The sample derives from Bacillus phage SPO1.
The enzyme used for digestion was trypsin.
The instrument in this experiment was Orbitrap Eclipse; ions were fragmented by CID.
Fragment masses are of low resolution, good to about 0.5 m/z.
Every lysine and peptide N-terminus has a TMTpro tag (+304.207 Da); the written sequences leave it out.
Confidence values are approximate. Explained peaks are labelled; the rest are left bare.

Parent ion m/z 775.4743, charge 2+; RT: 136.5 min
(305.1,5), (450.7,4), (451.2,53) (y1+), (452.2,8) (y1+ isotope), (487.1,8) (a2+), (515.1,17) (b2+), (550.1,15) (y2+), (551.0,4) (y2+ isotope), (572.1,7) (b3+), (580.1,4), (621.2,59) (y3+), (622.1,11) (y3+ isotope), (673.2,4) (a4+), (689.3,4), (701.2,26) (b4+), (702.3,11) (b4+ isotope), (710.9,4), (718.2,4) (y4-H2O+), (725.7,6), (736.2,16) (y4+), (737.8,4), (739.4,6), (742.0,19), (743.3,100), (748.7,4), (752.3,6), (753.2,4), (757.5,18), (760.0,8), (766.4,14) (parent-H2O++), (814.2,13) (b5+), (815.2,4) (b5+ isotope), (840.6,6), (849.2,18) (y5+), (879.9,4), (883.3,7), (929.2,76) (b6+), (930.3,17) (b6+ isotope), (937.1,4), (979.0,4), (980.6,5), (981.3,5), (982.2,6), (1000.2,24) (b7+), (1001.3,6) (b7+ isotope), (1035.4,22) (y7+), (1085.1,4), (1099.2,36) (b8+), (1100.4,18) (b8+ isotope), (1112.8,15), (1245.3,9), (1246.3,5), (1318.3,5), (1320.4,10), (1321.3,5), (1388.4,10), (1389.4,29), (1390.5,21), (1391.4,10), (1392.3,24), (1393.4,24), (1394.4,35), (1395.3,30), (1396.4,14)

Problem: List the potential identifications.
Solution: PLGELDAVK (very high)

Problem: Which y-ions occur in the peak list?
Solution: y1, y2, y3, y4, y5 and y7.